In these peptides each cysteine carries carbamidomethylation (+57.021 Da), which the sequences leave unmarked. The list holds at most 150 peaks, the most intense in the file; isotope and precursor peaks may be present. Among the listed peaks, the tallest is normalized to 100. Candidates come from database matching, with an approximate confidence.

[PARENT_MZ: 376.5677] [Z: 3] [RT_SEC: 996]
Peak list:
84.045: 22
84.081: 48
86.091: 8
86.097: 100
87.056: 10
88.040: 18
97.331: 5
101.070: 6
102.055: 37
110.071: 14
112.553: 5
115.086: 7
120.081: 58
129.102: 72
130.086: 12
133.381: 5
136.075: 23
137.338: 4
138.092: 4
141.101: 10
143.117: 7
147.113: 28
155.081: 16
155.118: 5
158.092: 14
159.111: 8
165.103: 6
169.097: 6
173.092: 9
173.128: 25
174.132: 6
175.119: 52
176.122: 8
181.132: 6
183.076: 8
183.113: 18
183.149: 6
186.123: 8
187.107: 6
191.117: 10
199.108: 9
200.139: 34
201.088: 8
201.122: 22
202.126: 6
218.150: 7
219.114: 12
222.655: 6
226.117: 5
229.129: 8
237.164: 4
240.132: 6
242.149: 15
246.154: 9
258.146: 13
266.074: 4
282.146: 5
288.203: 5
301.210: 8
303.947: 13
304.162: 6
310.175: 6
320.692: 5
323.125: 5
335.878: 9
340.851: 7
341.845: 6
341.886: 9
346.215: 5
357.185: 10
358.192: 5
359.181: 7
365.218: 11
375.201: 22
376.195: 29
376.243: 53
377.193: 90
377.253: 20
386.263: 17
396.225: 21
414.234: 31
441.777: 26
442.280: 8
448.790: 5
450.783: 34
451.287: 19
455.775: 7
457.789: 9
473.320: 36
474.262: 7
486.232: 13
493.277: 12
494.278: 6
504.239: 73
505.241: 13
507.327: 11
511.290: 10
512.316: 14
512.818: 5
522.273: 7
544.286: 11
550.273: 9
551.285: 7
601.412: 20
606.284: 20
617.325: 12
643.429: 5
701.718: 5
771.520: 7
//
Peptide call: NIEAVKGLRK (confidence 99%)
PTMs: none
Monoisotopic mass: 1126.6822 Da
Error: -0.9 ppm
Bonds covered: 6 of 9
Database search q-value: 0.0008
Neutral mass: 1126.681 Da
Residues whose order the peaks leave open: A4-V5, G7-R9
Matched peaks: [(147.113, "y_1"), (473.320, "y_4"), (237.164, "y_4^2"), (601.412, "y_5"), (301.210, "y_5^2"), (771.520, "y_7"), (386.263, "y_7^2"), (450.783, "y_8^2"), (507.327, "y_9^2"), (129.102, "y_1-H2O"), (130.086, "y_1-NH3"), (441.777, "y_8-H2O^2"), (87.056, "a_1"), (200.139, "a_2"), (84.045, "immonium E-H2O"), (84.081, "immonium K-NH3"), (86.097, "immonium L/I"), (102.055, "immonium E"), (442.280, "y_8-H2O^2 iso1"), (451.287, "y_8^2 iso1")]
Another precursor seems to contribute: KTPSPIEAER/3 at m/z 376.54, with y_1 175.119, y_2 304.162, y_3 375.201, b_4 414.234, y_4 504.239, b_5 511.290, y_5 617.325

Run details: Organism of origin: Mus musculus. The proteins were cleaved with trypsin. Recorded with HCD fragmentation (instrument: Q Exactive HF).